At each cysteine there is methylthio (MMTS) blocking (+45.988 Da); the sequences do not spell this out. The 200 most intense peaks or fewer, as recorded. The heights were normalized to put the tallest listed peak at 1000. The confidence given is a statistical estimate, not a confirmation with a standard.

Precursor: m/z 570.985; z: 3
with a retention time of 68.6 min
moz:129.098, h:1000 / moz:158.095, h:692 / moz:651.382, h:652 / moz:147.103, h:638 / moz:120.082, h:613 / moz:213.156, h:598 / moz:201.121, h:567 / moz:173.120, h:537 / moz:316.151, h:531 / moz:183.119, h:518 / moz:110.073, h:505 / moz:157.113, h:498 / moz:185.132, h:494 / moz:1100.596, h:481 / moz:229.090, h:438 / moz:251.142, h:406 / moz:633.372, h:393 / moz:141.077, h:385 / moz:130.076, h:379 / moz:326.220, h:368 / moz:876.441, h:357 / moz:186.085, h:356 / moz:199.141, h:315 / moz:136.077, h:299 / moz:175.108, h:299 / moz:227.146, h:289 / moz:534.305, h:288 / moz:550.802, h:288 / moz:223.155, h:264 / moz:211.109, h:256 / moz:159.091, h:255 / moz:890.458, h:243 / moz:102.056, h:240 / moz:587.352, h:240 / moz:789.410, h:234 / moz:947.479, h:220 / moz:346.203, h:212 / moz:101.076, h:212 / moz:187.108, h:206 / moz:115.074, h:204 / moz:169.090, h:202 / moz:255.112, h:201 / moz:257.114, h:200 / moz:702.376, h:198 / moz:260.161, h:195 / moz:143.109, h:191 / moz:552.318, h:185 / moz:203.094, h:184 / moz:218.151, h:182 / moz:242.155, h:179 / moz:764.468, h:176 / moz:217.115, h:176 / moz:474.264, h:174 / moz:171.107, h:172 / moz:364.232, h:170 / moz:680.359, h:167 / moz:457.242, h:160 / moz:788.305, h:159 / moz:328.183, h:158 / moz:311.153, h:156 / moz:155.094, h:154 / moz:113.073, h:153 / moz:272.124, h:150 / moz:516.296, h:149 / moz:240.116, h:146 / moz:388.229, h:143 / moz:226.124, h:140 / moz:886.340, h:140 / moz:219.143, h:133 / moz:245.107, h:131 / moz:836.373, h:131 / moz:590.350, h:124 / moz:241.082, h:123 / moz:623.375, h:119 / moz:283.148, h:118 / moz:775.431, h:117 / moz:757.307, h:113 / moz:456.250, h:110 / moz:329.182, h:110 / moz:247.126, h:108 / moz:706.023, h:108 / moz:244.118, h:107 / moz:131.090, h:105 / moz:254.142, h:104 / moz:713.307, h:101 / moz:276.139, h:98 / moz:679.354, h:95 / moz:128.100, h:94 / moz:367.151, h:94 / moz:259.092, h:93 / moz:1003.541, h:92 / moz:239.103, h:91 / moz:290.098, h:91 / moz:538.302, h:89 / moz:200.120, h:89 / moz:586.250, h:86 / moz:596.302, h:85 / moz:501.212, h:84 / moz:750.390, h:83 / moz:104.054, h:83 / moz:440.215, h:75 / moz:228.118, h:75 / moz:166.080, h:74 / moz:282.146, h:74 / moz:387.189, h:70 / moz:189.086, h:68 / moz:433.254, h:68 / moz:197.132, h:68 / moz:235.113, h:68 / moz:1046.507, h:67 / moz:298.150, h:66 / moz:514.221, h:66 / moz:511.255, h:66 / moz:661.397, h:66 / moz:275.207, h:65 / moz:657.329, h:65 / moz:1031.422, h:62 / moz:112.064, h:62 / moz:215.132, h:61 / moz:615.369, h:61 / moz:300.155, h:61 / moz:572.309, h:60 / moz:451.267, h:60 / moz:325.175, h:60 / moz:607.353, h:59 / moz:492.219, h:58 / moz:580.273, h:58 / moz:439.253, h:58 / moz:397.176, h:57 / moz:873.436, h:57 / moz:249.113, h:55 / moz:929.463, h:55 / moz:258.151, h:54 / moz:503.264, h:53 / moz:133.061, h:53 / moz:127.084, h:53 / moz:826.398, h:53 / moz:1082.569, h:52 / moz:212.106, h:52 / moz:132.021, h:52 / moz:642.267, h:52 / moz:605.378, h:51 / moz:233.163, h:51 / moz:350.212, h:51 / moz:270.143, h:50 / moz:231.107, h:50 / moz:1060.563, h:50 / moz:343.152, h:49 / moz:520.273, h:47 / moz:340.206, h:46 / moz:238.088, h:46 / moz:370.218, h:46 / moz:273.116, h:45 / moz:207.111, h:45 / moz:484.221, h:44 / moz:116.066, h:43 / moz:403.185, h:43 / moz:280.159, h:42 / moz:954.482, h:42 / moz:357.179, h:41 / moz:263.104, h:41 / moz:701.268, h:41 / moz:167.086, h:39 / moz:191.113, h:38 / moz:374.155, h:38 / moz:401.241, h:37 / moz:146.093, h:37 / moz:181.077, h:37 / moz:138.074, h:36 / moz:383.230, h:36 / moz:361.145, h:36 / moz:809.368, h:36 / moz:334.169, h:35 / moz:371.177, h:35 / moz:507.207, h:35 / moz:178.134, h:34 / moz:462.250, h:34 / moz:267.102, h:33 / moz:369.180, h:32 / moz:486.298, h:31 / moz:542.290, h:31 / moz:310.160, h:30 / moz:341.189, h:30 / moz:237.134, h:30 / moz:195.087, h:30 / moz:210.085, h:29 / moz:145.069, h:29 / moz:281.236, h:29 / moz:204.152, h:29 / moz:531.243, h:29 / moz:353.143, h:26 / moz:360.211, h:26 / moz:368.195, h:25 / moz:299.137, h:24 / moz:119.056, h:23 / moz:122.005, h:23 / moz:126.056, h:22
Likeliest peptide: HILSTVLASSDIQQAK - 99%
PTMs: none; Chemical formula: C74H127N21O25; Calculated monoisotopic mass: 1709.9312 Da; Cleavages seen: 12 of 15; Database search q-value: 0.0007; Measured neutral mass: 1709.933 Da
Matched peaks: 110.073 imm. H, 201.121 y2-NH3+, 218.151 y2+, 223.155 a2+, 290.098 int(SSD), 316.151 int(SDI), 346.203 y3+, 357.179 int(DIQ), 364.232 b3+, 401.241 int(LSTV), 403.185 int(SSDI), 433.254 b4-H2O+, 451.267 b4+, 457.242 y4-NH3+, 474.264 y4+, 534.305 b5-H2O+, 552.318 b5+, 587.352 y5+, 633.372 b6-H2O+, 651.382 b6+, 702.376 y6+, 764.468 b7+, 789.410 y7+, 876.441 y8+, 929.463 y9-H2O+, 947.479 y9+, 1060.563 y10+

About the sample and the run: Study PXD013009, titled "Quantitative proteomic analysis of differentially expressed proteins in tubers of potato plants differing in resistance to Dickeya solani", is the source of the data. Source organism: Solanum tuberosum. Recorded for this sample: material: tuber tissue. Enzymatic digestion was performed using trypsin. MS/MS acquired on Q Exactive.